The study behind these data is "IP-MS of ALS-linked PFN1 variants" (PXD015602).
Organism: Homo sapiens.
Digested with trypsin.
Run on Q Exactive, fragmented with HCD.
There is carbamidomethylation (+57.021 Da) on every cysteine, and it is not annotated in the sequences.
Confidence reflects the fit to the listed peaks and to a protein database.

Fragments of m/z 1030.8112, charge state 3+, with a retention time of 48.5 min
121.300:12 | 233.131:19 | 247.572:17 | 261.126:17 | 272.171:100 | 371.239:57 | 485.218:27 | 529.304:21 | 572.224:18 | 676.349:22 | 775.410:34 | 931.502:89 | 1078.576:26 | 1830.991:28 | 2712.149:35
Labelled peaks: y2 +PR at 272.17; y3 +V at 371.24; y5 +GT at 529.30; y6 +M[Oxidation] at 676.35; y7 +V at 775.41; y9 +GV at 931.50; y10 +F at 1078.58; b2 +M[Oxidation]L at 261.13; a2 at 233.13
Peptide: M[Oxidation]LSELKDEYDDLAESEQFGVVM[Oxidation]GTVPR
Probability correct: 90%
Other contenders: none close
Chemical formula: C132H208N32O49S2 | Intensity explained: 74% | Backbone bonds with an ion: 8 of 26 | From protein: Protein diaphanous homolog 1 (DIAPH1, O60610) | Position in protein: 906-932 | Organism: Homo sapiens | Neutral mass: 3089.412 Da | Order not shown by the fragments: M1-L2, S3-Q17, G19-V20, G23-T24, P26-R27